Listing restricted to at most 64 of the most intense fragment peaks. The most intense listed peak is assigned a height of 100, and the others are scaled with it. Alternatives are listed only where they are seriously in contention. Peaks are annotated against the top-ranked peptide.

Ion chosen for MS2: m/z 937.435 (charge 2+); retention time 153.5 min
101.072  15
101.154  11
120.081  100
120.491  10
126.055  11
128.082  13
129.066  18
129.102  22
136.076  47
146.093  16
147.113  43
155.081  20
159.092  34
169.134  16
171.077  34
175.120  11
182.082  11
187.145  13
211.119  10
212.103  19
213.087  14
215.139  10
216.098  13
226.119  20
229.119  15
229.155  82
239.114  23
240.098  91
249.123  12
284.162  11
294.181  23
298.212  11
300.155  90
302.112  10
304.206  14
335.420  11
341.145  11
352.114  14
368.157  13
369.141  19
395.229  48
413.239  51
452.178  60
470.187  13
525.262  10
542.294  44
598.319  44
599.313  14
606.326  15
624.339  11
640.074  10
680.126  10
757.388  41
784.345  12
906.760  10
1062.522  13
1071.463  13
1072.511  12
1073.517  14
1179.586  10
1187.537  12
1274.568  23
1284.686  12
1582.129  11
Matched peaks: a1 (101.07), imm(F) (120.08), y1-H2O (129.10), y1 (147.11), imm(W) (159.09), b2-H2O (239.11), b2-NH3 (240.10), y2 (294.18), b3-H2O (368.16), b3-NH3 (369.14), y3 (395.23), b4-NH3 (470.19), y4 (542.29), y6 (757.39), b7-H2O (784.35), y8 (1072.51), y8 isotope (1073.52), y9 (1187.54), y10 (1274.57)
Sequence: QQETLSDWESQFTFK - 0.99
Modifications: none; Share of listed intensity explained: 40%; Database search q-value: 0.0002; From protein: Membrane-associated progesterone receptor component 1 (PGRMC1, O00264); Taxon: Homo sapiens; Residues whose order the peaks leave open: Q1-L5, W8-E9, S10-Q11

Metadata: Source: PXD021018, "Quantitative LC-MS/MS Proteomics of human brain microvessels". The sample was taken from Homo sapiens. Sample details: material: brain microvessels; extract: tryptic peptides (FASP). Enzyme used for proteolysis: trypsin. Note that the data were acquired on Q Exactive HF with HCD fragmentation.